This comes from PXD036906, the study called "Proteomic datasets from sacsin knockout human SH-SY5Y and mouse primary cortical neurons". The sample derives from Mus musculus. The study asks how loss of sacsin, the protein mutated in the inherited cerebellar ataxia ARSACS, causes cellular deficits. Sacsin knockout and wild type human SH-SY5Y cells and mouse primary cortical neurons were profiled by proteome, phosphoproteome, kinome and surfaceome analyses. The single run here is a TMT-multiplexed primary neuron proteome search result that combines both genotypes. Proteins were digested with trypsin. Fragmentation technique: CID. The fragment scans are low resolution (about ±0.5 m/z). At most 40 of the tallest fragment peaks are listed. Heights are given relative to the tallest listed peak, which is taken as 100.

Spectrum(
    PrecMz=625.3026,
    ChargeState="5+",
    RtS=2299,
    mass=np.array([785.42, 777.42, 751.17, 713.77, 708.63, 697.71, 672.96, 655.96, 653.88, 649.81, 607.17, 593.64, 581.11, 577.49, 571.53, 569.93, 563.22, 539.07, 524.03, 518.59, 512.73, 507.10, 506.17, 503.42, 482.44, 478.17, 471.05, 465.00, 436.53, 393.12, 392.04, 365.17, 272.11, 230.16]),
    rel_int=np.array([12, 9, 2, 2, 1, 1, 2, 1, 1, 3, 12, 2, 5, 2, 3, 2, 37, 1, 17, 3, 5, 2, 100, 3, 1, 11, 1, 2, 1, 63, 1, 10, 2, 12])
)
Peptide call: [TMT6plex]-RC[Carbamidomethyl]HEFVTFSC[Carbamidomethyl]PGADK[TMT6plex]GPDTDDPR (strong)
PTMs: a TMT 6/10/11-plex tag on the N-terminus, carbamidomethylation on C2, carbamidomethylation on C10 and a TMT 6/10/11-plex tag on K15
Formula: C127[13C]8H206N36[15N]2O43S2
Precursor error: +0.5 ppm
Protein: Protein kinase C alpha type (Prkca, P20444)
Organism: Mus musculus
Observed mass: 3121.477 Da
Annotation:
272.11 y(2)
785.42 y(13) 2+
524.03 y(13) 3+
777.42 b(10) 2+
751.17 b(15) 3+